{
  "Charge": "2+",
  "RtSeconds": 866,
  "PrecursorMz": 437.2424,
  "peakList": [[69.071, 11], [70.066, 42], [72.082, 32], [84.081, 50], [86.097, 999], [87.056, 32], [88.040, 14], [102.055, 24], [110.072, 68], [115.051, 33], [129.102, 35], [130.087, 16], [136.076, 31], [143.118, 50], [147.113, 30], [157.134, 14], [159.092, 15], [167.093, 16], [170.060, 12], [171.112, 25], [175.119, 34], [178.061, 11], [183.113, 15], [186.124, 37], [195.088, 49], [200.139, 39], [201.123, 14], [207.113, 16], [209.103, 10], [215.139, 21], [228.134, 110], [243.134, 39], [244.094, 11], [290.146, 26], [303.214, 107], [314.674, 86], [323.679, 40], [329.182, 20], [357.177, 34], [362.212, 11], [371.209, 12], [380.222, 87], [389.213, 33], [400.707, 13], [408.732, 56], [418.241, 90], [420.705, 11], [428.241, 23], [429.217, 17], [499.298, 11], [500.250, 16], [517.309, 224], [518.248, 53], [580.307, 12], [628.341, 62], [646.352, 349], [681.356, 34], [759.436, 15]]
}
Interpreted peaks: 86.097 Imm-L/I, 646.352 y5, 517.309 y4, 228.134 b3, 303.214 y2, 418.241 y3, 380.222 y6++, 314.674 y5-H2O++, 628.341 y5-H2O, 408.732 y7++, 143.118 int(GI-CO), 84.081 Imm-K-NH3, 323.679 y5++, 243.134 int(IE), 200.139 a3, 129.102 y1-H2O, 357.177 b4, 115.051 b2, 72.082 Imm-V, 87.056 a2, 147.113 y1, 171.112 int(GI), 102.055 Imm-E, 428.241 precursor-H2O++, 215.139 int(IE-CO), 329.182 a4, 500.250 int(EVDR), 130.087 y1-NH3, 759.436 y6, 88.040 Imm-D, 499.298 y4-H2O
Possible peptides:
  GGIEVDRK | 99%
Mods: none
Theoretical neutral mass: 872.4716 Da
Mass error: -1.5 ppm
Matched intensity: 81%
Bonds covered: 7 of 7
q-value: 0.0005

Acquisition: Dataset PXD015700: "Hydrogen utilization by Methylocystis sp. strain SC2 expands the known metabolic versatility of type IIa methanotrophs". Organism of origin: Methylocystis hydrogenophila. Sample conditions: strain: SC2; material: cells. Digestion: trypsin. Analysis was carried out on Q Exactive.